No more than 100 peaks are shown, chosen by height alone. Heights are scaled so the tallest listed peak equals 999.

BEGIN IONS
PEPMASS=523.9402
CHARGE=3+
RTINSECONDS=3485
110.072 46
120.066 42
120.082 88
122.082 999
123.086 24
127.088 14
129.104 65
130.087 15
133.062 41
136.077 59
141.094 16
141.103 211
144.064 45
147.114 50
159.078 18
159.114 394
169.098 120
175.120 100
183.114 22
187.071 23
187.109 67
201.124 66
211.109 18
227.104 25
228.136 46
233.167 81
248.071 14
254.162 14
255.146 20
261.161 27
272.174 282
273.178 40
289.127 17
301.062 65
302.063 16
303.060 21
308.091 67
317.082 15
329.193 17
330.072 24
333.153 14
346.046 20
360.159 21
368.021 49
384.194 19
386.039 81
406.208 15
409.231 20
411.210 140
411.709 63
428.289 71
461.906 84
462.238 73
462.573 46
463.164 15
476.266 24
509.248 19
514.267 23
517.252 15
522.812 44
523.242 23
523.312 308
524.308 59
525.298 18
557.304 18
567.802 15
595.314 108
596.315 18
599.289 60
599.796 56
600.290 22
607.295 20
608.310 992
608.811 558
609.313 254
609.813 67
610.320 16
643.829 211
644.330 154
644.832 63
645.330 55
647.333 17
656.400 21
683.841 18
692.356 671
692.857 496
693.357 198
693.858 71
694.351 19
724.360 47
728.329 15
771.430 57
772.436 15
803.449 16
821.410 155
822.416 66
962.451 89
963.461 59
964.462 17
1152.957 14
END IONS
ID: SVPAPRPQC(+57.02)TFGPR
Reliability: almost certain
Molecular formula: C68H108N22O19S | Calculated mass: 1568.7882 Da | Precursor error: +6.7 ppm | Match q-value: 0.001 | Organism: Ixodes scapularis | Measured neutral mass: 1568.799 Da
Assigned peaks: F immonium = 120.082, a_2 = 159.114, b_2-18 = 169.098, y_1 = 175.120, b_2 = 187.109, y_2-18 = 254.162, y_2-17 = 255.146, y_2 = 272.174, y_2 M+1 = 273.178, y_3 = 329.193, y_12^3+ = 461.906, y_12^3+ M+1 = 462.238, y_12^3+ M+2 = 462.573, y_4 = 476.266, y_10^2+ = 608.310, y_10^2+ M+1 = 608.811, y_10^2+ M+2 = 609.313, y_10^2+ M+3 = 609.813, y_11^2+ = 643.829, y_11^2+ M+1 = 644.330, y_11^2+ M+2 = 644.832, y_11^2+ M+3 = 645.330, y_12-17^2+ = 683.841, y_12^2+ = 692.356, y_12^2+ M+1 = 692.857, y_12^2+ M+2 = 693.357, y_12^2+ M+3 = 693.858, y_8 = 962.451, y_8 M+1 = 963.461, y_8 M+2 = 964.462

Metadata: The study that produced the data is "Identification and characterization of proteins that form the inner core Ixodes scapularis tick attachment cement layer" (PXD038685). Species in the dataset: Ixodes scapularis and Oryctolagus cuniculus. The sample was digested using trypsin. The peptides were measured on Q Exactive HF.